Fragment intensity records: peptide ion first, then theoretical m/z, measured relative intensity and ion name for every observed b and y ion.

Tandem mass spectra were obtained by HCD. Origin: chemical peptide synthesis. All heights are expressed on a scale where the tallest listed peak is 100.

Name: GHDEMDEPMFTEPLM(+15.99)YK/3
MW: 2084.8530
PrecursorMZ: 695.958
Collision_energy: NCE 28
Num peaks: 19
147.113 3 y1
195.088 6 b2
310.176 11 y2
334.178 10 y5^2+
407.637 5 b7^2+
439.157 5 b4
456.164 25 b8^2+
457.212 7 y3
521.684 4 b9^2+
570.198 5 b5
636.804 7 y10^2+
667.348 96 y5
685.225 26 b6
796.391 23 y6
814.267 100 b7
897.439 47 y7
1042.360 52 b9
1044.507 35 y8
1189.429 5 b10

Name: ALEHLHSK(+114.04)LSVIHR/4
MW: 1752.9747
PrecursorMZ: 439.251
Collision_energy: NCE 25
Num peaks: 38
156.593 7 y2^2+
175.119 15 y1
185.128 24 b2
213.135 13 y3^2+
262.669 3 y4^2+
306.185 5 y5^2+
312.178 55 y2
314.171 2 b3
351.190 5 b6^2+
351.877 2 y8^3+
362.727 4 y6^2+
381.880 1 b9^3+
394.706 2 b7^2+
397.563 3 y9^3+
410.891 3 b10^3+
425.262 57 y3
435.258 24 y10^3+
443.914 2 b11^3+
451.230 4 b4
480.944 44 y11^3+
481.609 13 b12^3+
483.796 3 y7^2+
515.775 3 b8^2+
523.958 100 y12^3+
527.312 20 y8^2+
561.653 44 y13^3+
564.314 6 b5
572.317 6 b9^2+
595.841 13 y9^2+
611.362 32 y5
615.833 11 b10^2+
652.383 16 y10^2+
665.367 13 b11^2+
701.373 3 b6
720.913 5 y11^2+
721.909 2 b12^2+
724.446 11 y6
785.434 1 y12^2+

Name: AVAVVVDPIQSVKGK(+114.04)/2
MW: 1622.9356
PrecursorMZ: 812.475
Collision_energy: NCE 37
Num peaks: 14
171.113 57 b2
242.150 100 b3
261.156 11 y1
318.177 14 y2
341.218 62 b4
440.287 12 b5
446.272 52 y3
545.341 9 y4
632.373 21 y5
760.431 5 y6
970.568 50 y8
1085.595 16 y9
1184.663 9 y10
1283.732 8 y11

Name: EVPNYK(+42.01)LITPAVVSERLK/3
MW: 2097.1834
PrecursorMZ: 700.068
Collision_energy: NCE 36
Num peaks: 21
147.113 5 y1
229.118 8 b2
316.690 2 y5^2+
366.224 6 y6^2+
415.758 3 y7^2+
416.298 7 y3
499.803 32 y9^2+
545.341 5 y4
550.327 7 y10^2+
606.869 2 y11^2+
632.373 54 y5
731.441 69 y6
748.464 2 y13^2+
830.509 41 y7
901.547 28 y8
935.543 3 y16^2+
998.599 100 y9
1099.647 41 y10
1212.731 26 y11
1325.815 17 y12
1495.921 2 y13

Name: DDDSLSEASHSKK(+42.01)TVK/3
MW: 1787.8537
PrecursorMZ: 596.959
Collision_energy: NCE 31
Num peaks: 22
147.113 6 y1
231.061 30 b2
246.181 3 y2
346.088 14 b3
347.229 4 y3
433.120 9 b4
435.264 4 y7^2+
478.780 7 y8^2+
514.298 14 y9^2+
517.334 3 y4
578.820 14 y10^2+
622.336 100 y11^2+
645.429 3 y5
678.878 41 y12^2+
722.394 49 y13^2+
732.461 9 y6
779.907 56 y14^2+
837.421 6 y15^2+
869.520 7 y7
956.552 7 y8
1027.589 6 y9
1243.664 3 y11

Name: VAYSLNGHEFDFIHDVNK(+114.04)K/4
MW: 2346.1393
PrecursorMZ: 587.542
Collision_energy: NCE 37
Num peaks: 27
147.113 29 y1
171.113 69 b2
389.251 41 y2
427.728 78 y6^2+
484.270 6 y7^2+
503.294 43 y3
548.271 11 y12^3+
557.804 9 y8^2+
567.278 6 y13^3+
602.362 52 y4
605.292 8 y14^3+
615.317 6 y9^2+
671.997 10 y16^3+
688.852 6 y10^2+
717.389 89 y5
726.352 12 y17^3+
753.373 13 y11^2+
821.902 20 y12^2+
850.413 15 y13^2+
854.448 100 y6
907.434 19 y14^2+
967.532 15 y7
1007.492 7 y16^2+
1114.600 11 y8
1229.627 9 y9
1376.696 13 y10
1505.738 5 y11

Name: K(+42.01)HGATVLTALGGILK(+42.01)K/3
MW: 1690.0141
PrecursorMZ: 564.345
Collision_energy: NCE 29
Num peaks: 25
147.113 6 y1
308.172 4 b2
317.218 18 y2
318.677 1 b6^2+
375.219 6 b7^2+
385.760 7 y7^2+
425.743 20 b8^2+
430.302 14 y3
436.230 2 b4
461.261 8 b9^2+
517.803 2 b10^2+
537.278 5 b5
543.386 4 y4
546.314 2 b11^2+
574.825 2 b12^2+
600.408 24 y5
636.346 27 b6
657.429 100 y6
749.430 17 b7
770.513 29 y7
841.551 11 y8
850.478 7 b8
921.515 29 b9
942.598 9 y9
1148.642 2 b12

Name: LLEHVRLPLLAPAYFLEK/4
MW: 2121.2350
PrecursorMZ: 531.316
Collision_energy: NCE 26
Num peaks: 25
147.113 4 y1
227.175 2 b2
268.658 3 y4^2+
276.155 3 y2
350.189 6 y5^2+
389.239 8 y3
419.268 2 b11^3+
431.269 2 b7^2+
434.234 83 y7^2+
469.753 6 y8^2+
479.795 6 b8^2+
536.337 43 b9^2+
592.879 88 b10^2+
628.398 100 b11^2+
676.924 2 b12^2+
699.371 24 y5
712.443 27 b13^2+
770.408 16 y6
793.974 5 b14^2+
861.531 2 b7
867.461 39 y7
938.498 3 y8
1071.667 4 b9
1184.751 2 b10
1255.788 1 b11

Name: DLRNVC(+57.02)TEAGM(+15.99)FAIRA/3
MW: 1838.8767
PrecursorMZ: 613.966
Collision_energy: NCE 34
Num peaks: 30
229.118 13 b2
246.156 38 y2
289.176 3 y5^2+
299.669 11 b5^2+
359.240 35 y3
362.694 11 y6^2+
379.684 7 b6^2+
385.219 15 b3
391.205 4 y7^2+
426.723 9 y8^2+
430.208 10 b7^2+
430.277 71 y4
491.245 3 y9^2+
494.729 8 b8^2+
499.262 30 b4
530.248 6 b9^2+
541.769 1 y10^2+
558.759 7 b10^2+
577.346 100 y5
598.331 63 b5
724.381 16 y6
758.361 30 b6
781.403 49 y7
852.440 34 y8
859.409 20 b7
981.482 8 y9
988.452 24 b8
1059.489 7 b9
1082.530 6 y10
1116.510 9 b10

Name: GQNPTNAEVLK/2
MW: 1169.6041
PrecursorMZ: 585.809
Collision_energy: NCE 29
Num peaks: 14
147.113 7 y1
186.087 58 b2
260.197 9 y2
300.130 14 b3
359.265 5 y3
436.248 26 y8^2+
488.308 5 y4
493.269 15 y9^2+
498.231 1 b5
559.345 7 y5
673.388 12 y6
774.436 14 y7
871.488 100 y8
985.531 50 y9

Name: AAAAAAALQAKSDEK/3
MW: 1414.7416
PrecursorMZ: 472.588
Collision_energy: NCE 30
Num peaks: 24
143.081 100 b2
147.113 18 y1
214.119 82 b3
276.155 35 y2
285.156 32 b4
356.193 16 b5
391.182 2 y3
403.206 5 y7^2+
427.230 4 b6
459.748 15 y8^2+
478.214 12 y4
495.267 26 y9^2+
530.785 44 y10^2+
566.304 70 y11^2+
601.822 50 y12^2+
606.309 12 y5
637.341 52 y13^2+
672.859 6 y14^2+
677.346 31 y6
805.405 28 y7
918.489 25 y8
989.526 22 y9
1060.563 11 y10
1131.600 4 y11

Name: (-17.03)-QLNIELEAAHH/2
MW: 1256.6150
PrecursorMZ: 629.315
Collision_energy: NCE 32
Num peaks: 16
156.077 20 y1
225.123 22 b2
293.136 16 y2
339.166 100 b3
364.173 10 y3
435.210 21 y4
452.250 29 b4
460.235 4 y8^2+
517.257 3 y9^2+
564.253 28 y5
581.293 13 b5
677.337 45 y6
694.377 2 b6
806.379 55 y7
823.420 1 b7
919.463 6 y8

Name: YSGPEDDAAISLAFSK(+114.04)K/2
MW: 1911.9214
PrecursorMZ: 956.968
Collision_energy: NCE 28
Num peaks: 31
147.113 2 y1
251.103 2 b2
389.251 20 y2
405.177 1 b4
476.283 42 y3
534.219 6 b5
623.351 39 y4
649.246 9 b6
690.362 1 y12^2+
694.388 43 y5
764.273 8 b7
803.410 33 y14^2+
807.472 20 y6
831.920 48 y15^2+
835.310 7 b8
875.436 15 y16^2+
894.504 100 y7
906.348 13 b9
1007.588 41 y8
1019.432 13 b10
1078.625 35 y9
1106.464 4 b11
1149.663 19 y10
1219.548 3 b12
1264.690 18 y11
1290.585 3 b13
1379.717 17 y12
1437.653 2 b14
1508.759 4 y13
1605.812 4 y14
1662.833 3 y15